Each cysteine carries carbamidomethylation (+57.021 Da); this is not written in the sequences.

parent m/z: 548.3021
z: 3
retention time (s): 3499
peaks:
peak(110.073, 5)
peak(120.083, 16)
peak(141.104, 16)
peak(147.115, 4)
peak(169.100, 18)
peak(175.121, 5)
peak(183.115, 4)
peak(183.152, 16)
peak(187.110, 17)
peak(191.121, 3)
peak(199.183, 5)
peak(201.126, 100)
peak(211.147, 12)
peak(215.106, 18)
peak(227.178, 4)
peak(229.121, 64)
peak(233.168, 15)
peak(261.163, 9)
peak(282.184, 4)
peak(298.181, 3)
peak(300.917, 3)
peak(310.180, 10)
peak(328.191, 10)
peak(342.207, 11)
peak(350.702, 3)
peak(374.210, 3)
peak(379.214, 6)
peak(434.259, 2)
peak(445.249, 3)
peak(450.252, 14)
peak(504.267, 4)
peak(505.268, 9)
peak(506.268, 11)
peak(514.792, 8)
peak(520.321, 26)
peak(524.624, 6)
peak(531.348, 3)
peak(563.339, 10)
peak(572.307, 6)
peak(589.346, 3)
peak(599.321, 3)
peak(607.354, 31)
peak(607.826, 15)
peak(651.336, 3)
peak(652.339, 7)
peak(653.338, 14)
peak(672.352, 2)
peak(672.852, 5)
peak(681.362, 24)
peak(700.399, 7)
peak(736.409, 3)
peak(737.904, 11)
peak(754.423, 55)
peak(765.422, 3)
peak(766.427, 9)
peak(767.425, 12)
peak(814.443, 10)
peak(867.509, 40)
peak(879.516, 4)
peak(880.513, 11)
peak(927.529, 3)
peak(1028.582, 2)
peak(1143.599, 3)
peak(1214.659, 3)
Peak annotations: 175.121 [y1 +R] | 379.214 [y3 +GF] | 450.252 [y4 +A] | 563.339 [y5 +L] | 700.399 [y6 +H] | 350.702 [y6(2+)] | 814.443 [y7 +N] | 927.529 [y8 +L] | 1028.582 [y9 +T] | 514.792 [y9(2+)] | 1143.599 [y10 +D] | 572.307 [y10(2+)] | 607.826 [y11(2+) +A] | 681.362 [y12(2+) +F] | 737.904 [y13(2+) +L] | 524.624 [y14(3+) +P] | 169.100 [b2 +AP] | 282.184 [b3 +L] | 672.352 [y12-18(2+)] | 672.852 [y12-17(2+)] | 141.104 [a2] | 110.073 [imm. H] | 120.083 [imm. F]
Likeliest peptide: APLFADTLNHLAGFR
Chance of being right: 99%
Share of listed intensity explained: 26%; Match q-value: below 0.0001; Neutral mass: 1641.884 Da; Stretches of unproven order: G13-F14

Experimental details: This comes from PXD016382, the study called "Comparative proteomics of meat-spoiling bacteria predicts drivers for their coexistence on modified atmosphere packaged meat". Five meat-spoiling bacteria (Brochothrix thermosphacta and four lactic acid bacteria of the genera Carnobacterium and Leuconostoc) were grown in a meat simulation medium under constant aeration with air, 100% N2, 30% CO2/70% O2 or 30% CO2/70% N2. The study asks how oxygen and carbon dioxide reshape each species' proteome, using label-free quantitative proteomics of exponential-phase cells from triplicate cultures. Recorded for this sample: material: bacterial cells; medium: meat simulation medium; time: exponential growth phase. Protease used: trypsin. Mass spectrometer: Q Exactive HF-X. Fragmentation method: HCD.